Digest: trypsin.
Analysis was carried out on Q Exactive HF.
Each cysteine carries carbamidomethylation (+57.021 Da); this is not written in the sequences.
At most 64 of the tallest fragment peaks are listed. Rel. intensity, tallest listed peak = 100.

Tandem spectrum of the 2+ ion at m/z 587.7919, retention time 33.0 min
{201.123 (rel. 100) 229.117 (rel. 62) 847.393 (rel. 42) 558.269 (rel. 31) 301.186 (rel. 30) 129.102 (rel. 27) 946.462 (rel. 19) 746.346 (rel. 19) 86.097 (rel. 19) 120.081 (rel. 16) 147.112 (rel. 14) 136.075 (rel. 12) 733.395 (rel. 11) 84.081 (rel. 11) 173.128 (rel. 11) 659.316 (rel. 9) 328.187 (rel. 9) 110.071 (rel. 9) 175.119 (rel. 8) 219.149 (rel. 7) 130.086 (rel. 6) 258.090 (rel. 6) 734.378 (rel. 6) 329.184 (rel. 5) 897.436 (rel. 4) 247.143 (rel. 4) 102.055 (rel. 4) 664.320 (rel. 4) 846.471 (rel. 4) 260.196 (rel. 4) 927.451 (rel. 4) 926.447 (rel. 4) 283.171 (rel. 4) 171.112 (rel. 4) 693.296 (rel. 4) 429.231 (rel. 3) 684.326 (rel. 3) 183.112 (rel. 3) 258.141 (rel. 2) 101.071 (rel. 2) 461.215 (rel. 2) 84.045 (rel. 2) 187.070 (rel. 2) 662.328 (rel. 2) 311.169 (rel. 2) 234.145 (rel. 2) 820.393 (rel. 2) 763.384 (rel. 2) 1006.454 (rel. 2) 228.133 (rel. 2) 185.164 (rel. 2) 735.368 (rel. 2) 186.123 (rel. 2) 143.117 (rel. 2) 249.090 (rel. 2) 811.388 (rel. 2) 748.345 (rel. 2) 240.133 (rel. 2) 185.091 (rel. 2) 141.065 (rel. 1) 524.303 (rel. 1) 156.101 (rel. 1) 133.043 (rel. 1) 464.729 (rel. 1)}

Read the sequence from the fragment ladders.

Precursor record: m/z 587.7919 | charge 2+ | neutral mass 1173.569 Da.

y series (read from the C-terminus; start 19.018, water plus a proton):
y1 147.112: +128.094 = K
y3 301.186: +154.074 = a mass that would fit G + P
y4 461.215: +160.029 = C(+57.02)
y5 558.269: +97.054 = P
y6 659.316: +101.047 = T
y7 746.346: +87.030 = S
y8 847.393: +101.047 = T
y9 946.462: +99.069 = V
Remainder from the last y ion to MH+: 228.11 = a mass that would fit D + L/I, or E + V

Reading the b ions from the N-terminus, with a proton (1.007) as the start:
b2 229.117: +228.110 = a mass that would fit D + L/I, or E + V, or M + P
b3 328.187: +99.070 = V
b4 429.231: +101.044 = T

Together the steps give (228.110 Da)VTSTPC(154.074 Da)K, with each open stretch written as its mass.

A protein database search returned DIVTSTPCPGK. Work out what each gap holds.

- DI: calculated 228.111, observed 228.110
- PG: calculated 154.074, observed 154.074
The whole peptide comes to 1173.570 Da, against 1173.569 measured.

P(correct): 99%
Peak identities:
201.12: a2
229.12: b2
847.39: y8
558.27: y5
301.19: y3
129.10: y1-H2O
946.46: y9
746.35: y7
86.10: imm(L/I)
147.11: y1
84.08: imm(K-NH3)
659.32: y6
328.19: b3
130.09: y1-NH3
258.09: internal-PC
429.23: b4
461.22: y4
186.12: y2-H2O
133.04: imm(C(cam))
464.73: y9-H2O++